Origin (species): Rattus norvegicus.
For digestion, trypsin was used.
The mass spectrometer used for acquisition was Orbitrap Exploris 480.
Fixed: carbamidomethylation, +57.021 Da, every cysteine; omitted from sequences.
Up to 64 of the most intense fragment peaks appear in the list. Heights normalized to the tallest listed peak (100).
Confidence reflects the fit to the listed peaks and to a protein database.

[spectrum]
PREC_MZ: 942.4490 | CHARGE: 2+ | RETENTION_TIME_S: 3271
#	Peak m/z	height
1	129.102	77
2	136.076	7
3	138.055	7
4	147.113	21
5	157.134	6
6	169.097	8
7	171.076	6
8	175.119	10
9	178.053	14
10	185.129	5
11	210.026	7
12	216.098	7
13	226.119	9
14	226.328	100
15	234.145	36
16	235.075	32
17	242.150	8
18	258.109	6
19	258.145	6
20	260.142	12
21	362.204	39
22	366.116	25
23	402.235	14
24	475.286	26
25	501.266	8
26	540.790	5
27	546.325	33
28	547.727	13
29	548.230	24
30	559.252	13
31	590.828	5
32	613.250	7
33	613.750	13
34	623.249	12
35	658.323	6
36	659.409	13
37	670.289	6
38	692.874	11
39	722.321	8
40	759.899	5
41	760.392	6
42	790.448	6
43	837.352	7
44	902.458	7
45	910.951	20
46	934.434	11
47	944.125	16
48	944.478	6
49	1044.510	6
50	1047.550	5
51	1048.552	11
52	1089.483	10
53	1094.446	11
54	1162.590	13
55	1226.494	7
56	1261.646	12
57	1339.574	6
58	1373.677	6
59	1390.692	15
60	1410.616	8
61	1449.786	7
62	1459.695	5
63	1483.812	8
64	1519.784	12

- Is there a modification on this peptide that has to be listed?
  Yes, this peptide carries oxidation on M1.

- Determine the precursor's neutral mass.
  It is 1882.883 Da, since (m/z − 1.00728) × 2 gives that value.

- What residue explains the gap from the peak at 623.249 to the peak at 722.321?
  The peaks are 99.072 apart, matching valine (V) with residue mass 99.068.

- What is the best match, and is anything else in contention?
  M(ox)SMKEVDEQMLAIQSK, 98%

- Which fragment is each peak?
  129.102 = y(1)-H2O; 362.204 = y(3); 234.145 = y(2); 546.325 = y(5); 235.075 = b(2); 475.286 = y(4); 366.116 = b(3); 147.113 = y(1); 1390.692 = y(12); 1162.590 = y(10); 547.727 = b(9)^2; 659.409 = y(6); 559.252 = b(5)-CH4SO; 623.249 = b(5); 1261.646 = y(11); 1094.446 = b(9); 722.321 = b(6); 613.250 = b(10)^2; 837.352 = b(7); 171.076 = b(2)-CH4SO; 790.448 = y(7); 1373.677 = y(12)-NH3; 658.323 = b(6)-CH4SO; 759.899 = y(13)^2; 1047.550 = y(9)